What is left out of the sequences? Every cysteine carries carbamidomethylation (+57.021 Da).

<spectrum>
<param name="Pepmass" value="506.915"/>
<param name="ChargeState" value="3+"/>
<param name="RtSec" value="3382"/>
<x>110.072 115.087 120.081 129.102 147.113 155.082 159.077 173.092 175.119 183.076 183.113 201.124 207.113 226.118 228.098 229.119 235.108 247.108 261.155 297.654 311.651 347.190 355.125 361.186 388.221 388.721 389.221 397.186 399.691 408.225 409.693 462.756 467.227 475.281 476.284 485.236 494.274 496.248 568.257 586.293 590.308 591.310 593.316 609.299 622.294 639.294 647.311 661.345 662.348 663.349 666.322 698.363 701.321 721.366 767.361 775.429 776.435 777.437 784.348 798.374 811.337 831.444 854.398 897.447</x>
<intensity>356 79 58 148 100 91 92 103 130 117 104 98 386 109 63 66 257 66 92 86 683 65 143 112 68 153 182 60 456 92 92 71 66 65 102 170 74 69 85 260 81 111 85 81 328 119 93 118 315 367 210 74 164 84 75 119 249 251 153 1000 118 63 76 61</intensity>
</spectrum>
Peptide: PQSTAHVPDGEQPR - 99%
Modified residues: none | Calculated monoisotopic mass: 1517.7223 Da | Explained intensity: 43% | Bond coverage: 7 of 13 | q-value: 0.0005 | Termini: one end was not made by the enzyme
Marked peaks: 798.374 = y7, 311.651 = b6++, 399.691 = y7++, 110.072 = Imm-H, 622.294 = b6, 586.293 = y5, 485.236 = b5, 701.321 = y6, 175.119 = y1, 361.186 = b7++, 226.118 = b2, 173.092 = internal TA, 647.311 = y12++, 155.082 = internal TA-H2O, 721.366 = b7, 467.227 = b9++, 897.447 = y8, 397.186 = internal STAH

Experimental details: enzyme=trypsin. The measurements used Q Exactive as the mass spectrometer and HCD for fragmentation.